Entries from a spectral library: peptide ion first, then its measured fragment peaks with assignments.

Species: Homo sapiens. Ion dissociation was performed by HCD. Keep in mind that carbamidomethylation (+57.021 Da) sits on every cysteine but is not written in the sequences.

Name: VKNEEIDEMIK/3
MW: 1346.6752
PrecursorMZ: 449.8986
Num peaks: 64
129.1024 32 y1-H2O
130.0499 2
130.0864 10 y1-NH3
147.1129 19 y1
181.0609 2
197.1288 4
215.1385 2
217.0819 5 DE-CO internal
226.0821 3 NE-H2O internal
226.1184 1
228.1710 5 b2
229.1189 4 ID internal
242.1863 2 y2-H2O
243.1458 2 KN internal
244.0927 10 NE internal
245.0766 15 DE internal
260.1969 15 y2
261.0900 2 EM internal
300.6534 1 b5^2
342.2142 4 b3
345.0145 4
355.1245 4 NEE-H2O internal
358.1608 3 EID internal
361.0262 5
361.2460 1
363.0244 11
368.2917 3
372.1868 2 KNE internal
373.1355 11 NEE internal
376.1176 21 DEM internal
391.2372 16 y3
400.1834 4
433.0851 5
453.2450 9 b4-H2O
461.2128 2
471.2544 4 b4
473.2372 3
483.2203 3
484.2113 2
489.1989 7 IDEM internal
494.1898 3
501.2304 10 KNEE internal
502.2740 10 y4-H2O
503.2697 3
511.2160 3
512.1996 5
520.2808 27 y4
529.2251 11
564.2797 2
565.2646 3
582.2892 14 b5-H2O
583.2805 8
600.2997 45 b5
615.8096 2 y10-H2O^2
616.3041 2
617.2961 4 y5-H2O
624.8084 6 y10^2
635.3071 100 y5
713.3879 3 b6
729.3430 3
748.3906 26 y6
877.4306 2 y7
957.4519 1 b8
1120.5153 2 y9
Certainty: 0.99

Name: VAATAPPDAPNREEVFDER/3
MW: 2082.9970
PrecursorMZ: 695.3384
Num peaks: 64
101.0708 7
110.0710 5
112.0756 5
120.0806 8 imm F
129.1022 9
133.0422 5
136.0752 16
143.1173 20 a2
171.1121 31 b2
173.0909 6 AT internal
175.1186 25 y1
179.0474 6
197.1278 8
211.1174 5
214.1538 6 a3
226.1170 13 AAT-H2O internal
228.1462 9
242.1491 9 b3
244.1282 5 AAT internal
279.1356 5
288.2021 5
290.0787 7
297.1544 14
304.1604 57 y2
315.1655 10 AATA internal
325.1861 11 b4-H2O
338.1806 11
341.2270 6
343.1960 8 b4
396.2236 7 b5-H2O
401.2117 8
414.2321 5 b5
417.1956 5
439.2296 16
442.2751 5
470.2706 26
471.2802 7
490.2363 5
513.3135 19
526.2601 51
530.2530 8
557.5963 24
639.3470 13
658.3136 14
668.3348 12
681.3222 35 y11^2
684.3104 11
686.8287 13
738.8356 10 y12^2
750.2982 8
768.3833 14
779.3680 13
787.3634 14 y13^2
793.3813 6
826.8769 5 y14-H2O^2
827.3791 8 y14-NH3^2
835.8894 100 y14^2
871.4061 24 y15^2
921.9302 22 y16^2
957.4492 26 y17^2
992.9582 5 y18^2
993.4729 9
1149.5031 5
1367.6190 9
Certainty: 0.99